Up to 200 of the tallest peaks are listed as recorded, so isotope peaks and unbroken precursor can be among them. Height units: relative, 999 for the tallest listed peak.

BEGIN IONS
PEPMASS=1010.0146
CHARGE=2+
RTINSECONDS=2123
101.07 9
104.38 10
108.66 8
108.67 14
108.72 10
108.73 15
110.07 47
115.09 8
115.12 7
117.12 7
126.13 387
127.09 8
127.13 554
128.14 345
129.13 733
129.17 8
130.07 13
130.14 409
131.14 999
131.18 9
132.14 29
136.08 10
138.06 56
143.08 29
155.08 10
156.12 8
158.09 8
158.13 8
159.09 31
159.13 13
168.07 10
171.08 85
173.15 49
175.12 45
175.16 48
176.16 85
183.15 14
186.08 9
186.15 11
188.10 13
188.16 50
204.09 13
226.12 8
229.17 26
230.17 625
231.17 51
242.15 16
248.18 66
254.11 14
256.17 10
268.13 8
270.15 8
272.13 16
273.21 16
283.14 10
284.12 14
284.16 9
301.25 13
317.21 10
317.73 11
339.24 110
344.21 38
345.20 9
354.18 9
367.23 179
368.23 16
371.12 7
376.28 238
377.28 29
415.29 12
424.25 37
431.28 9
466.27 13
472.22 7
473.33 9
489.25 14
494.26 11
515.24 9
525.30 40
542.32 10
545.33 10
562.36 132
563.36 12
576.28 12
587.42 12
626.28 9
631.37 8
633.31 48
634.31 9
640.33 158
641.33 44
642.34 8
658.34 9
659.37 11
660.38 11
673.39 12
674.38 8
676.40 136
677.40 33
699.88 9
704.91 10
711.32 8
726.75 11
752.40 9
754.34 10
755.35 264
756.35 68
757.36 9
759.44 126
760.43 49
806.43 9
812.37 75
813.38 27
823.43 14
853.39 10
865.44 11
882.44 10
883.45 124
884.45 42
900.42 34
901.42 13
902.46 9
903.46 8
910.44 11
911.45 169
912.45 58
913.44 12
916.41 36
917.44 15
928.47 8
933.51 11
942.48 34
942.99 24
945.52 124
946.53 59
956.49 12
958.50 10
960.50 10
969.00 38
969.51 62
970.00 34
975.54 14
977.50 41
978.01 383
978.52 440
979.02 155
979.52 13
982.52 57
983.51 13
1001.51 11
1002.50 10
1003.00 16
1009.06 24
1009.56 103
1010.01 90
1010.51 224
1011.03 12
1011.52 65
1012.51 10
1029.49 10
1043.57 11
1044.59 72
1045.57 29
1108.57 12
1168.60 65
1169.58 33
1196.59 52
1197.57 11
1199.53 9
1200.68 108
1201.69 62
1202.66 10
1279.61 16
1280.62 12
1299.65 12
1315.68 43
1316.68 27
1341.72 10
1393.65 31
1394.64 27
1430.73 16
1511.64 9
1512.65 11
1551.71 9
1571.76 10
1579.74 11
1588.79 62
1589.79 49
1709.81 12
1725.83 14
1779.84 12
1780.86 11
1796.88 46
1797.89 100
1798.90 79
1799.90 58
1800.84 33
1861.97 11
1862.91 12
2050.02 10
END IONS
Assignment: [TMT6plex]-HGTDDGVVWM[Oxidation]NWK[TMT6plex]
Probability correct: 99%
Elemental formula: C85[13C]8H137N21[15N]2O25S
Monoisotopic mass: 2018.0086 Da
Bond coverage: 11 of 12
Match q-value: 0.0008
Protein: Fibrinogen beta chain (FGB, P02675)
Observed mass: 2018.015 Da
Order not fixed by the main ion series: V8-W9
Labelled peaks:
m/z 110.07: immonium H
m/z 126.13: tag reporter
m/z 127.13: tag reporter
m/z 128.14: tag reporter
m/z 129.13: tag reporter
m/z 130.14: tag reporter
m/z 131.14: tag reporter
m/z 132.14: tag reporter iso1
m/z 159.09: immonium W
m/z 230.17: cleaved tag
m/z 231.17: cleaved tag iso1
m/z 256.17: internal GVV
m/z 272.13: internal DGV
m/z 339.24: a1
m/z 367.23: b1
m/z 368.23: b1 iso1
m/z 376.28: y1
m/z 377.28: y1 iso1
m/z 424.25: b2
m/z 525.30: b3
m/z 545.33: y2-NH3
m/z 562.36: y2
m/z 563.36: y2 iso1
m/z 640.33: b4
m/z 641.33: b4 iso1
m/z 659.37: y3-NH3
m/z 676.40: y3
m/z 677.40: y3 iso1
m/z 755.35: b5
m/z 756.35: b5 iso1
m/z 757.36: b5 iso2
m/z 759.44: y4-CH4SO
m/z 812.37: b6
m/z 813.38: b6 iso1
m/z 823.43: y4
m/z 883.45: a7
m/z 884.45: a7 iso1
m/z 911.45: b7
m/z 912.45: b7 iso1
m/z 945.52: y5-CH4SO
m/z 946.53: y5-CH4SO iso1
m/z 978.01: prec-CH4SO++
m/z 978.52: prec-CH4SO++ iso1
m/z 979.02: prec-CH4SO++ iso2
m/z 979.52: prec-CH4SO++ iso3
m/z 1010.01: prec++
m/z 1044.59: y6-CH4SO
m/z 1168.60: a9
m/z 1196.59: b9
m/z 1200.68: y8-CH4SO
m/z 1201.69: y8-CH4SO iso1
m/z 1430.73: y10-CH4SO
m/z 1588.79: y12-CH4SO
m/z 1589.79: y12-CH4SO iso1

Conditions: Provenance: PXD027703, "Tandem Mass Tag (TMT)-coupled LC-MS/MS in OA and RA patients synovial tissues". The sample originates from Homo sapiens. Experimental condition: run type: fraction series; material: synovial tissue; mixed groups: rheumatoid arthritis pools and osteoarthritis pools; extract: high pH reversed-phase peptide fraction. The digest was prepared with trypsin. Spectra were acquired by HCD fragmentation; the instrument was Q Exactive.